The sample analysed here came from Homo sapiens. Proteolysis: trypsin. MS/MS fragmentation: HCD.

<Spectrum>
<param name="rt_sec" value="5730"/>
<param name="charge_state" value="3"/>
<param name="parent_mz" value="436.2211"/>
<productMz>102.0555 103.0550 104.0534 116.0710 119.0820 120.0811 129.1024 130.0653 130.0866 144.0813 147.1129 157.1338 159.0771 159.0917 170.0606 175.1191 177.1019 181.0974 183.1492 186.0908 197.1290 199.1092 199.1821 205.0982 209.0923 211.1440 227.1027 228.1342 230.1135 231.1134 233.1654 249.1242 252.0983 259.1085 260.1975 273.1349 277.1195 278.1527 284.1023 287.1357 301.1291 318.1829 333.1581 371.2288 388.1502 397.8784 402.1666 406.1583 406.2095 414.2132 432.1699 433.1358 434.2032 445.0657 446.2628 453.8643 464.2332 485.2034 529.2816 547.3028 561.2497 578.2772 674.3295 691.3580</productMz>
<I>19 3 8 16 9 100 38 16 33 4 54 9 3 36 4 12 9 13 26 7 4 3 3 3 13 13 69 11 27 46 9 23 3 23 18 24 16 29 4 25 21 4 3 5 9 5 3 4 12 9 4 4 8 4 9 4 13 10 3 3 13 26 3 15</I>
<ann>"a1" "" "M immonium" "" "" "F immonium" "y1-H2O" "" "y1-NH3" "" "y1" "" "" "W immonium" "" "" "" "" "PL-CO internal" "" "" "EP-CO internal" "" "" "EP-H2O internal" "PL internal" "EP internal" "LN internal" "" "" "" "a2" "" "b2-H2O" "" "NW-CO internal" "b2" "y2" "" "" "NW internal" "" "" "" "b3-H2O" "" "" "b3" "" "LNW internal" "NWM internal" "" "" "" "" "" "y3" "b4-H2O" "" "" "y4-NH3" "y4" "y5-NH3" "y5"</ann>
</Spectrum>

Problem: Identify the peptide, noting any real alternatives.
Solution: EFEPLLNWMK 0.99

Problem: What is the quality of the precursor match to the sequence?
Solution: Error in ppm: -1.0 (calculated m/z 436.2215).